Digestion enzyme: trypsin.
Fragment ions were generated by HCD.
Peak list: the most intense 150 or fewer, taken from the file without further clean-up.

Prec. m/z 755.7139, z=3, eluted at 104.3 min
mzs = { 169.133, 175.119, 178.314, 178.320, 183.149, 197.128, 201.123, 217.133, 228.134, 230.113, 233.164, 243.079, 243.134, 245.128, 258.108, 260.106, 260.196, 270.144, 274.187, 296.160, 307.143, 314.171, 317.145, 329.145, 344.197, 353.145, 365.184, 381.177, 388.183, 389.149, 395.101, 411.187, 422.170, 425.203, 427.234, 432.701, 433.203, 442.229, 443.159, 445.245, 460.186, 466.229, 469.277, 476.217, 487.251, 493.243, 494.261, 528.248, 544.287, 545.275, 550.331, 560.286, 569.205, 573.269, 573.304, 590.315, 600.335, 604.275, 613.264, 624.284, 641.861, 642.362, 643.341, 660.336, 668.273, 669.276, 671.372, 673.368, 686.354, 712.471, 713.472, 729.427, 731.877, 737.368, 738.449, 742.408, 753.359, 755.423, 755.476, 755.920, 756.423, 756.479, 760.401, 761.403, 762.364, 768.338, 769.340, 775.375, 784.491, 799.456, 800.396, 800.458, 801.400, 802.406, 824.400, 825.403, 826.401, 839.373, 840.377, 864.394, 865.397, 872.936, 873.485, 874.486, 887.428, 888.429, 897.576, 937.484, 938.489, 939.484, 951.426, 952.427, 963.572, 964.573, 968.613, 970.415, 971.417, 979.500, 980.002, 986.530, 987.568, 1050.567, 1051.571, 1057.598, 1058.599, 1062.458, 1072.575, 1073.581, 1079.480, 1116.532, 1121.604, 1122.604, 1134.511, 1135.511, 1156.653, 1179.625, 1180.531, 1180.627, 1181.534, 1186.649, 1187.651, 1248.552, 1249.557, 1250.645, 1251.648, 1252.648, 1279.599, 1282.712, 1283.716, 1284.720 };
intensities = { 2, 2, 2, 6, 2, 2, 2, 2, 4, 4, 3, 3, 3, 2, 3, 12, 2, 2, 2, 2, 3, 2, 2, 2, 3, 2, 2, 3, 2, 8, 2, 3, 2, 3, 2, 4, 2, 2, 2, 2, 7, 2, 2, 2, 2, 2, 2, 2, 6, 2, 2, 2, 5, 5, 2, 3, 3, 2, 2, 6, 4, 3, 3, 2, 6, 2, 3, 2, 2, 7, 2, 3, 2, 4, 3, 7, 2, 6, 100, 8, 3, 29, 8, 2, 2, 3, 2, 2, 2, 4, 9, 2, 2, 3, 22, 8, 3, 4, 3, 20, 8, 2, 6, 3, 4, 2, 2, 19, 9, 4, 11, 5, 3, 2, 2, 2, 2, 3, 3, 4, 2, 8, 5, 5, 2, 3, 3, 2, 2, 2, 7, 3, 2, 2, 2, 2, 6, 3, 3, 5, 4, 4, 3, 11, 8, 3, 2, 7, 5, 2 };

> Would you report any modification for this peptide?
Yep: oxidation on M18 and carbamidomethylation on C20.

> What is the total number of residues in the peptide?
Residue count: 21.

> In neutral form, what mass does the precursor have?
Taking the proton mass 1.00728 off the m/z and then multiplying by 3 gives 2264.120 Da.

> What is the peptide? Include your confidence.
  VSTAQIAAPFVTQSPVVM(+15.99)DC(+57.02)K | 99%

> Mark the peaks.
- b3-H2O, 270.14
- y2, 307.14
- int TQS, 317.15
- int PFV, 344.20
- int STAQ, 388.18
- y3, 422.17
- y7++, 432.70
- y7++ isotope, 433.20
- int PFVT, 445.25
- y8++, 476.22
- b5, 487.25
- y4, 569.21
- int PFVTQ, 573.30
- b6, 600.34
- y5-CH4SO, 604.28
- int PFVTQS, 660.34
- y5, 668.27
- y5 isotope, 669.28
- b7, 671.37
- b8, 742.41
- y13-H2O++, 753.36
- y13++, 762.36
- y7-CH4SO, 800.40
- y7-CH4SO isotope, 801.40
- y15-H2O++, 824.40
- y7, 864.39
- y7 isotope, 865.40
- y8-CH4SO, 887.43
- y8-CH4SO isotope, 888.43
- y8, 951.43
- y8 isotope, 952.43
- b10, 986.53
- y9-NH3, 1062.46
- y9, 1079.48
- y10-CH4SO, 1116.53
- y10, 1180.53
- y10 isotope, 1181.53
- b12, 1186.65
- b12 isotope, 1187.65
- y11, 1279.60

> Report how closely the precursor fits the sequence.
The theoretical value, m/z 755.7133, yields a relative error of +0.8 ppm.

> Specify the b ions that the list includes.
b5, b6, b7, b8, b10 and b12.

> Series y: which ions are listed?
y2, y3, y4, y5, y7, y8, y9, y10, y11 and y13.

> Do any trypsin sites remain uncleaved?
None present.